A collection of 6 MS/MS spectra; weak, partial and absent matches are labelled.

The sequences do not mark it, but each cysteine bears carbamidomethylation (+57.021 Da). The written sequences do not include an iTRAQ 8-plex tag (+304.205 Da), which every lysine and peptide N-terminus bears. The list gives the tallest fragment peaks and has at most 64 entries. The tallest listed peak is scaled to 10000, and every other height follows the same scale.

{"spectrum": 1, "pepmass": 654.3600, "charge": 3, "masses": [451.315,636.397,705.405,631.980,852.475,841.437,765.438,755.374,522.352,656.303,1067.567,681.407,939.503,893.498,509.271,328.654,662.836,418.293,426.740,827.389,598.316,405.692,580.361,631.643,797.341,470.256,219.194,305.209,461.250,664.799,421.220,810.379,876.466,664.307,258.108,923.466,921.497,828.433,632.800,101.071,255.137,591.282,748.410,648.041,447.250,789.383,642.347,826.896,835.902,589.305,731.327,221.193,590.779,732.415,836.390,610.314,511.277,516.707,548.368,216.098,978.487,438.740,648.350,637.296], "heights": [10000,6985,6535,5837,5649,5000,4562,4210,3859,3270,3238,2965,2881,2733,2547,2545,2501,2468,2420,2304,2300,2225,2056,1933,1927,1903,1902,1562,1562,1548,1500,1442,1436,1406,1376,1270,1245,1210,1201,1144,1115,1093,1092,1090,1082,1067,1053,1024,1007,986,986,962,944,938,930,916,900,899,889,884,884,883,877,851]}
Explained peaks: y1 +K at 451.315, y2 +A at 522.352, y3 +N at 636.397, y4 +E at 765.438, y5 +Q at 893.498, y5^2+ at 447.250, y6^2+ +Q at 511.277, b1 +L at 418.293, b4 +SAE at 705.405, b5 +F at 852.475, b6 +S at 939.503, b7 +Q at 1067.567, y4-NH3 at 748.410, y5-NH3 at 876.466, y5-NH3^2+ at 438.740, b6-H2O at 921.497, a3 at 548.368, prec-NH3^3+ at 648.350, int(SQ) at 216.098, int(QE) at 258.108, Imm-Q at 101.071, tag ion at 305.209
Candidates:
  LSAEFSQQENAK with an M+1 precursor	high
Stretches of unproven order: S2-E4

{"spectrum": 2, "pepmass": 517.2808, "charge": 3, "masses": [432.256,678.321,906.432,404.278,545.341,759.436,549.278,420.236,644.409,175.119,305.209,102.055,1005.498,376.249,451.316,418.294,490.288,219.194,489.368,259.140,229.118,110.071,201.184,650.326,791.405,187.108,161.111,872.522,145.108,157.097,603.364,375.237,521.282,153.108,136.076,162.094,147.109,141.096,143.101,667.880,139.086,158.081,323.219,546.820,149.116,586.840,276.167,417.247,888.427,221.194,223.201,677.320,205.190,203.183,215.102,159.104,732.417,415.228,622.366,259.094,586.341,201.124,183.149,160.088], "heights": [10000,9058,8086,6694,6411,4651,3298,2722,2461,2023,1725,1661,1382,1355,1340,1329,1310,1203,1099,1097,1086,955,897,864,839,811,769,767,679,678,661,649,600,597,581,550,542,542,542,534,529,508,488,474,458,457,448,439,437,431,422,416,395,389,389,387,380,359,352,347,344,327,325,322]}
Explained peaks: y1 +R at 175.119, y2 +T at 276.167, y3 +V at 375.237, y4 +G at 432.256, y5 +L at 545.341, y6 +V at 644.409, y7 +D at 759.436, y8 +I at 872.522, b1 +D at 420.236, b2 +E at 549.278, b3 +Q[Deamidated] at 678.321, b4 +I at 791.405, b5 +D at 906.432, b6 +V at 1005.498, y2-NH3 at 259.140, y4-NH3 at 415.228, b5-H2O at 888.427, a2 at 521.282, a3 at 650.326, int(GV) at 157.097, int(DV-CO) at 187.108, int(VT) at 201.124, int(DV) at 215.102, int(ID) at 229.118, int(EQ[Deamidated]) at 259.094, Imm-E at 102.055
Candidates:
  DEQ[Deamidated]IDVLGVTR	high
Stretches of unproven order: none

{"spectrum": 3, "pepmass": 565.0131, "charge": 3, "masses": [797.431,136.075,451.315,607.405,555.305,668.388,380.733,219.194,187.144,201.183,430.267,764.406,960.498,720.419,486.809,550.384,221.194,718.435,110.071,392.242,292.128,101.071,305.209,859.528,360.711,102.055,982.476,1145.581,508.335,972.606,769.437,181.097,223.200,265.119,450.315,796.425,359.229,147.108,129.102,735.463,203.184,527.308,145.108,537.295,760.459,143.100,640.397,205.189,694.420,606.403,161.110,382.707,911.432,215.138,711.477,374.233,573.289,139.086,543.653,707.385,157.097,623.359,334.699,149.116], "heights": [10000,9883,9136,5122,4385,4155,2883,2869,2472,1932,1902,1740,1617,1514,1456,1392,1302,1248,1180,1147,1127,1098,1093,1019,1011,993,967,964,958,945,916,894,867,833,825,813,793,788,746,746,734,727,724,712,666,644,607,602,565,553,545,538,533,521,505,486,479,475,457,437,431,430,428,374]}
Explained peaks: y1 +K at 451.315, y2 +G at 508.335, y3 +D at 623.359, y4 +P at 720.419, y4^2+ at 360.711, b4 at 760.459, b4^2+ at 380.733, b5 +V at 859.528, b5^2+ at 430.267, b6 +I at 972.606, b6^2+ at 486.809, tag ion at 305.209
Candidates:
  ARLDVIPDGK with an M+1 precursor	high
Stretches of unproven order: A1-D4

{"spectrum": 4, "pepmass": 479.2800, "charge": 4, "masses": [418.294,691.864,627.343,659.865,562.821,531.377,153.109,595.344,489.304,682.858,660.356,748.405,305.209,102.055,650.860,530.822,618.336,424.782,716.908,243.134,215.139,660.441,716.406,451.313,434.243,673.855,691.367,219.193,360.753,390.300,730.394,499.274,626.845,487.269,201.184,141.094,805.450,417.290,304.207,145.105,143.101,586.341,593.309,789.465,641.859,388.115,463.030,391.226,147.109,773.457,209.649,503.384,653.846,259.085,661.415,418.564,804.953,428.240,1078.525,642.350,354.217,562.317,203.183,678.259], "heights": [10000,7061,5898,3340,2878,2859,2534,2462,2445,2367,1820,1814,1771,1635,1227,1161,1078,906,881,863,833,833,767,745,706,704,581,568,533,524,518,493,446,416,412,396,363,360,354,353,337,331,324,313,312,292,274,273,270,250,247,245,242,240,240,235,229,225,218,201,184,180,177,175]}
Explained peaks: y1 +K at 451.313, y3^2+ +LR at 360.753, y4^2+ +Q at 424.782, y5^2+ +E at 489.304, y6^2+ +M[Oxidation] at 562.821, y7^2+ +E at 627.343, y7^3+ at 418.564, y8^2+ +E at 691.864, y9^2+ +L at 748.405, y9^3+ at 499.274, b1 +L at 418.294, b2 +L at 531.377, b4 +EE at 789.465, y6-CH4SO^2+ at 530.822, y7-CH4SO^2+ at 595.344, y7-H2O^2+ at 618.336, y8-CH4SO^2+ at 659.865, y8-H2O^2+ at 682.858, y9-CH4SO^2+ at 716.406, a1 at 390.300, a2 at 503.384, prec-CH4SO^4+ at 463.030, int(LE-CO) at 215.139, int(LE) at 243.134, Imm-E at 102.055, tag ion at 305.209, y9-CH4SO^2+ isotope at 716.908
Candidates:
  LLEEM[Oxidation]EQLRK with an M+1 precursor	high
Stretches of unproven order: L8-R9

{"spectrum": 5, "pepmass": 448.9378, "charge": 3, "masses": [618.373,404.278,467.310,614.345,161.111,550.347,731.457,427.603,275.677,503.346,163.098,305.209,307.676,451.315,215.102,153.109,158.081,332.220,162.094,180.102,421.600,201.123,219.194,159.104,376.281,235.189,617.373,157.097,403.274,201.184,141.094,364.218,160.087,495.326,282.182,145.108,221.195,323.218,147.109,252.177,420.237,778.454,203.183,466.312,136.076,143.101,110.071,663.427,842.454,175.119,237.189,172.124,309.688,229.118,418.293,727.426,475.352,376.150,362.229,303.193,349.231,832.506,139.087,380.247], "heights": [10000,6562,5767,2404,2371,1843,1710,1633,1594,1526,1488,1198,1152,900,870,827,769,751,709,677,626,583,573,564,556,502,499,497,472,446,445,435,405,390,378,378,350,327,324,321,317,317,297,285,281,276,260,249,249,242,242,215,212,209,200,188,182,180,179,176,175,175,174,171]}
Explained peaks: y6 at 614.345, y7 +I at 727.426, y8 +D at 842.454, b1 +V at 404.278, b2 +V at 503.346, b3 +D at 618.373, b4 +I at 731.457, a1 at 376.281, a2 at 475.352, tag ion at 305.209
Candidates:
  VVDIPIVATN	very low

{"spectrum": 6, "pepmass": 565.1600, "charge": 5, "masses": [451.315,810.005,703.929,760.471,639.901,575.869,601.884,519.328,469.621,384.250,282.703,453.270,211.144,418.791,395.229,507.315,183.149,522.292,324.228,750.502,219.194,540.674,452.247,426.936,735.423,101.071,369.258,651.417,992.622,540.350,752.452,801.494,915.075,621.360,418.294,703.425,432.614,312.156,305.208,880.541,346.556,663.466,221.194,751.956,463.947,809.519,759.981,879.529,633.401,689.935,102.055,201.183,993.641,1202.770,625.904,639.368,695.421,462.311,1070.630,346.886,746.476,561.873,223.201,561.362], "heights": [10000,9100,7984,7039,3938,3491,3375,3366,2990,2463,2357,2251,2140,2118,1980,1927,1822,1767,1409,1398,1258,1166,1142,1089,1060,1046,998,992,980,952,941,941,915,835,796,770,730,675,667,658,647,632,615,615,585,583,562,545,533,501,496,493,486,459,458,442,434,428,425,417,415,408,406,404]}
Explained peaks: y1 +K at 451.315, y2^2+ +I at 282.703, y3 +V at 663.466, y4 +S at 750.502, y6 +LE at 992.622, y8 +PL at 1202.770, y8^2+ at 601.884, y9^2+ +V at 651.417, b1^2+ +K at 369.258, b2^2+ +V at 418.791, b3^2+ +S at 462.311, b4^2+ +N at 519.328, b5^2+ +L at 575.869, b6^2+ +Q at 639.901, b7^2+ +Q at 703.929, b8^2+ +L at 760.471, b9^2+ +V at 810.005, b11^2+ +PL at 915.075, b7-NH3^2+ at 695.421, b8-NH3^2+ at 751.956, b9-NH3^2+ at 801.494, int(PL-CO) at 183.149, int(PL) at 211.144, int(PLL) at 324.228, int(PLLE) at 453.270, int(PLLESV) at 639.368, Imm-Q at 101.071, Imm-E at 102.055, b8-NH3^2+ isotope at 752.452
Candidates:
  KVSNLQQLVPLLESVIK with an M+1 precursor	high
Stretches of unproven order: P10-L11, L12-E13

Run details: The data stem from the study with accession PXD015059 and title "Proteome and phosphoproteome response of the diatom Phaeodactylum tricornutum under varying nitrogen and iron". Origin (species): Phaeodactylum tricornutum. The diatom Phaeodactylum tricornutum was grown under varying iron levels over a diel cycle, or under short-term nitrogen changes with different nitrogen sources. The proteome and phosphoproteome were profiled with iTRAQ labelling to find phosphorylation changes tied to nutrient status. Digestion: trypsin. The instrument was LTQ Orbitrap Velos.